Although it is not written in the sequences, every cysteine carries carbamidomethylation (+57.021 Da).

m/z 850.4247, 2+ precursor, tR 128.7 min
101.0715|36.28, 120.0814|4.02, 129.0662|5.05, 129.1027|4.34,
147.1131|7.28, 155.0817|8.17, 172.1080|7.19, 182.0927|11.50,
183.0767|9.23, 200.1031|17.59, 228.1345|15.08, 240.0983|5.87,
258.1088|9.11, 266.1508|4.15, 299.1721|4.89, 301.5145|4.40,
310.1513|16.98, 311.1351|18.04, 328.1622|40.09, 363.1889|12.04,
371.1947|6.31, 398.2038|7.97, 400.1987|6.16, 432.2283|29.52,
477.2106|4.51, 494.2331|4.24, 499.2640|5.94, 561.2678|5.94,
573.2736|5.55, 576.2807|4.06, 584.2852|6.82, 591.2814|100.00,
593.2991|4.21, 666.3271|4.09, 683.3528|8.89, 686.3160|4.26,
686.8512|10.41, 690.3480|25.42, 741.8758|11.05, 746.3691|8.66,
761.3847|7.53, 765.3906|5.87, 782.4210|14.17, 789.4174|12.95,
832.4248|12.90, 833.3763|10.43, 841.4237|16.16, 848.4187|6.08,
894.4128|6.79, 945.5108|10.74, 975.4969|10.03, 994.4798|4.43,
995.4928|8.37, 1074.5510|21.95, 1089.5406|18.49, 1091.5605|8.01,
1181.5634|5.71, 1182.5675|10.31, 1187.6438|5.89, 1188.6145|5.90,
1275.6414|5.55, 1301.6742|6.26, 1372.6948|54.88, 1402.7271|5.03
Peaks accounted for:
m/z 147.1131: y(1) +K
m/z 363.1889: y(3) +SE
m/z 494.2331: y(4) +M
m/z 591.2814: y(5) +P
m/z 690.3480: y(6) +V
m/z 789.4174: y(7) +V
m/z 975.4969: y(8) +W
m/z 1089.5406: y(9) +N
m/z 1188.6145: y(10) +V
m/z 1275.6414: y(11) +S
m/z 1372.6948: y(12) +P
m/z 686.8512: y(12)++
m/z 200.1031: b(2) +QA
m/z 328.1622: b(3) +Q
m/z 129.1027: y(1)-H2O
m/z 573.2736: y(5)-H2O
m/z 741.8758: y(13)-H2O++
m/z 182.0927: b(2)-H2O
m/z 183.0767: b(2)-NH3
m/z 310.1513: b(3)-H2O
m/z 311.1351: b(3)-NH3
m/z 593.2991: b(6)-H2O
m/z 894.4128: b(8)-NH3
m/z 1091.5605: b(10)-H2O
m/z 101.0715: a(1)
m/z 172.1080: a(2)
m/z 841.4237: precursor-H2O++
m/z 398.2038: int(PSVN)
m/z 400.1987: int(VNW)
m/z 499.2640: int(VNWV)
m/z 584.2852: int(PSVNW)
m/z 683.3528: int(PSVNWV)
Proposed sequence: QAQPSVNWVVPMSEK (prob. 0.99)
Monoisotopic mass: 1698.8399 Da
Precursor error: -3.0 ppm
Share of listed intensity explained: 66%
Backbone bonds with an ion: 12 of 14
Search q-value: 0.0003
Taxon: Gallus gallus
Measured neutral mass: 1698.835 Da
Residues the ladder does not order: Q1-A2, S13-E14

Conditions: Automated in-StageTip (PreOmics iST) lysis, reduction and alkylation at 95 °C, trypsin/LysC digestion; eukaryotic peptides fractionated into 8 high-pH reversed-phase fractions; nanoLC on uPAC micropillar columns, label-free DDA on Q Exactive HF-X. Conditions of this sample: organism: Gallus gallus; fraction: high-pH fraction 7. enzyme=trypsin. Fragmentation method: HCD.